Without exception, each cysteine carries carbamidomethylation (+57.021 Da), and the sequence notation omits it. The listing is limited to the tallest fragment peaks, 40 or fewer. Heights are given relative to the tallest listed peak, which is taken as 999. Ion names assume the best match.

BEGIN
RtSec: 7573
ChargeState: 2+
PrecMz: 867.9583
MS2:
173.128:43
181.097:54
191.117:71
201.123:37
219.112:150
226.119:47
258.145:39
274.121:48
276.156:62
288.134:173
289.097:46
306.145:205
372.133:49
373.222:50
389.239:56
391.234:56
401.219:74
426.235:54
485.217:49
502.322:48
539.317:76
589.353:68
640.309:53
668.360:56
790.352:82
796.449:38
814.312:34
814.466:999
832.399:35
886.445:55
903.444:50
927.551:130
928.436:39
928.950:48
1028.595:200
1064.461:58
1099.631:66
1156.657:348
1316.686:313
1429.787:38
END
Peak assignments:
y2: 276.156
y3: 389.239
y4: 502.322
y5: 589.353
y7: 814.466
y8: 927.551
y9: 1028.595
y10: 1099.631
y11: 1156.657
y12: 1316.686
b2: 219.112
b3: 306.145
y2-18: 258.145
y7-18: 796.449
b3-18: 288.134
b4-18: 401.219
b8-18: 790.352
b9-18: 903.444
a2: 191.117
int(SL-28): 173.128
int(SL): 201.123
int(PQ): 226.119
int(LC): 274.121
int(CGA): 289.097
int(IPQS): 426.235
int(PQSLI): 539.317
int(PQSLIE): 668.360
Ranking:
1. FASLCGATIPQSLIEK	99%
PTMs: only the fixed ones
Elemental formula: C77H127N19O24S
Calculated monoisotopic mass: 1733.9022 Da
Precursor mass error: -0.1 ppm
Matched intensity: 85%
Backbone bonds with an ion: 12 of 15
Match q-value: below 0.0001
Neutral mass: 1733.902 Da
Order not fixed by the main ion series: F1-A2, P10-Q11, E15-K16

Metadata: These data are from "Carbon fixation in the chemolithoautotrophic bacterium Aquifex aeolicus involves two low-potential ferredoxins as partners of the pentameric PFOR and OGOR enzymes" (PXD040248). Source species: Aquifex aeolicus. Cells lysed, total soluble and membrane proteins solubilised in 5% SDS, trypsin digested on S-Trap micro columns; nano-LC C18 (EASY-spray) on Q Exactive Plus, top-10 data-dependent acquisition, Proteome Discoverer/Sequest search. The sample: strain: VF5; material: cells; medium: SME mineral medium with H2/CO2 and thiosulfate; time: late exponential phase; extract: soluble fraction. Proteins were digested with trypsin. Fragmentation was carried out by HCD.